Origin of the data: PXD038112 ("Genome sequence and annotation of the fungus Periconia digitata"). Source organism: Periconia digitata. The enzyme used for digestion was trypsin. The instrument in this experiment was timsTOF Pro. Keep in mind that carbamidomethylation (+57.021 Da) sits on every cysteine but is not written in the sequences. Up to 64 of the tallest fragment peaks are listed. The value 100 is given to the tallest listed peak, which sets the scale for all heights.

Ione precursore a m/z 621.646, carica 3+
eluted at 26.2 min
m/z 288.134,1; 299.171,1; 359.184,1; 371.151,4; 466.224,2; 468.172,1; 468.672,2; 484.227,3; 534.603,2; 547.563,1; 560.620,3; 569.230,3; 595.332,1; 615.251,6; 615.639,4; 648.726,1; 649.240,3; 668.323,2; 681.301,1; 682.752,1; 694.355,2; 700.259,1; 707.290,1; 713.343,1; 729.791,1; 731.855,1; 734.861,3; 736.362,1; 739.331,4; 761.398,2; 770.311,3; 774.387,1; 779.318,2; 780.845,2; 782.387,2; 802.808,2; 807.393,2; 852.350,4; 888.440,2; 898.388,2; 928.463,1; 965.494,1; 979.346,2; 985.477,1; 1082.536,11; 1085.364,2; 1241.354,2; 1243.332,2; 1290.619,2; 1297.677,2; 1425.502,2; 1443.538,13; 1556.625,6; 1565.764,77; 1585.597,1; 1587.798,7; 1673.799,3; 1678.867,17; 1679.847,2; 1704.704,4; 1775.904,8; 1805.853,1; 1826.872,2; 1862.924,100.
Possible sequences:
#1 SPLPDGTIPSHGVTLDEK (99%)
PTMs: none; Molecular formula: C81H131N21O29; Monoisotopic mass: 1861.9422 Da; Bonds covered: 10 of 17; Order not shown by the fragments: D5-T7, G12-D16, E17-K18
Assignments: 371.151 is PDGT internal, 615.639 is prec-H2O(3+), 668.323 is b(7), 734.861 is y(14)(2+), 761.398 is y(7), 774.387 is y(15)-H2O(2+), 888.440 is y(17)(2+), 965.494 is b(10), 985.477 is y(9), 1082.536 is y(10), 1565.764 is y(15), 1587.798 is b(16), 1678.867 is y(16), 1775.904 is y(17), 1862.924 is prec